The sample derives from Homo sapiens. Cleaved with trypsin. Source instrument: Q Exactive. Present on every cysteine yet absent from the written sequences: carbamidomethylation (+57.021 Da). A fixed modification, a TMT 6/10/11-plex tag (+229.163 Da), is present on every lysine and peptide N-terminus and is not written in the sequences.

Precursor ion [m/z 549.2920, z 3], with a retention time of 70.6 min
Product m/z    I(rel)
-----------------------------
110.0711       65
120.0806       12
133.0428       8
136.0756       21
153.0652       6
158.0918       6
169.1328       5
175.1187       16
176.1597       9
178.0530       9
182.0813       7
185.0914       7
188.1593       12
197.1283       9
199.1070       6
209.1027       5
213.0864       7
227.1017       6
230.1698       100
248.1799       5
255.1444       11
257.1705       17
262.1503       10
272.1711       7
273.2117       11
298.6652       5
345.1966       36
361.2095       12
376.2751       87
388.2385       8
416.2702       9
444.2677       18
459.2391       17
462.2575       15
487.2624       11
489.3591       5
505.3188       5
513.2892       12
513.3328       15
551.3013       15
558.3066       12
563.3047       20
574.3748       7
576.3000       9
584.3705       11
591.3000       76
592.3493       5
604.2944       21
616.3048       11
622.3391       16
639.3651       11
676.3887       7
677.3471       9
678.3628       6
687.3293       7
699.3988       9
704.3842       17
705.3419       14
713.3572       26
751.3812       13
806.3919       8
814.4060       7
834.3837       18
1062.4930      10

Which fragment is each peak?
376.28 -> y1, 513.33 -> y2, 257.17 -> y2^2, 584.37 -> y3, 699.40 -> y4, 345.20 -> b1, 444.27 -> b2, 604.29 -> b3, 705.34 -> b4, 834.38 -> b5, 1062.49 -> b7, 462.26 -> y6-H2O^2, 687.33 -> b4-H2O, 416.27 -> a2, 576.30 -> a3, 677.35 -> a4, 806.39 -> a5, 110.07 -> Imm-H, 133.04 -> Imm-C(cam), 230.17 -> whole tag

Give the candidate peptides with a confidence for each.
DVCTELDAHK
Assignment confidence: 0.99
Other candidates: n/a

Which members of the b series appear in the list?
b1, b2, b3, b4, b5 and b7.

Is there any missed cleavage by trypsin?
Zero missed sites.

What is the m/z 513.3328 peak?
For m/z 513.3328, the assignment is y2: the last 2 residues (HK), charge 1+.